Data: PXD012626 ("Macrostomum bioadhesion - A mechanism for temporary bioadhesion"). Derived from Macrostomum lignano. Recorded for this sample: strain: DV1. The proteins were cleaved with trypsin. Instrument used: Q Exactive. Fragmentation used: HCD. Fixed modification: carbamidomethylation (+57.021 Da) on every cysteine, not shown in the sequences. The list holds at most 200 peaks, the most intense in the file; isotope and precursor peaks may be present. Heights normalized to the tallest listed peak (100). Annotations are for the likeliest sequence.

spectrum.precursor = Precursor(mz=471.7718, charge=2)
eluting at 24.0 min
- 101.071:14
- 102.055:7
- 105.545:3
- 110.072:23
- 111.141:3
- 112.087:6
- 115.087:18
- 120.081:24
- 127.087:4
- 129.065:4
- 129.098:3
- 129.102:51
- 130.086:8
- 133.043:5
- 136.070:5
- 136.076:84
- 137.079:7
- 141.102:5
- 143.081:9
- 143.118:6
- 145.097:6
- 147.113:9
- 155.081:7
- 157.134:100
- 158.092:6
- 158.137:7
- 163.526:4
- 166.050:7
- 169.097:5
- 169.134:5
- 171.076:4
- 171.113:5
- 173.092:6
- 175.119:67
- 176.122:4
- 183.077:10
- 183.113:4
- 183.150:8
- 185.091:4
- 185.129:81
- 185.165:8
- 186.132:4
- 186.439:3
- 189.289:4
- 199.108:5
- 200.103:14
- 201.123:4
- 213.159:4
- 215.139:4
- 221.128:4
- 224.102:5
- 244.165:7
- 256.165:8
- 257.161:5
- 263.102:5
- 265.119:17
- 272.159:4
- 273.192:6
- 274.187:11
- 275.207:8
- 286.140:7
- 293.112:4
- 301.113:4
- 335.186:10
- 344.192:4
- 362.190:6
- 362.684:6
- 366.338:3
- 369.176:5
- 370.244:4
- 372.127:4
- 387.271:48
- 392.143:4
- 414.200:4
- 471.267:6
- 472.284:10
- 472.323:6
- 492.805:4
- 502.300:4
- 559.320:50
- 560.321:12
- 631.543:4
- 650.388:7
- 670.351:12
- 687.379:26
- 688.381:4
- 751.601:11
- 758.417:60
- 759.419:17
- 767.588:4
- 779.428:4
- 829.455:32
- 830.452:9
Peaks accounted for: 157.13 = a2 | 185.13 = b2 | 175.12 = y1 | 758.42 = y7 | 559.32 = y5 | 387.27 = y3 | 829.46 = y8 | 687.38 = y6 | 115.09 = int AA-CO | 759.42 = y7 M+1 | 200.10 = int AQ | 101.07 = imm Q | 560.32 = y5 M+1 | 670.35 = y6-NH3 | 274.19 = y2 | 335.19 = y6-H2O 2+ | 143.08 = int AA | 830.45 = y8 M+1 | 185.17 = int LV-CO | 256.17 = b3 | 286.14 = int GDL | 158.14 = a2 M+1 | 158.09 = y1-NH3 | 112.09 = imm R-NH3 | 257.16 = y2-NH3 | 344.19 = y6 2+ | 502.30 = y4 | 176.12 = y1 M+1 | 213.16 = int LV | 688.38 = y6 M+1 | 414.20 = int QGDL | 370.24 = y3-NH3 | 301.11 = int QGD | 186.13 = b2 M+1
Call: IAAQGDLVR, probability 99%
Modifications: none
Molecular formula: C40H71N13O13
Calculated mass: 941.5294 Da
Error: -0.4 ppm
Explained intensity: 58%
Bond coverage: 8 of 8
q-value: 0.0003
Observed mass: 941.529 Da
Residues the ladder does not order: none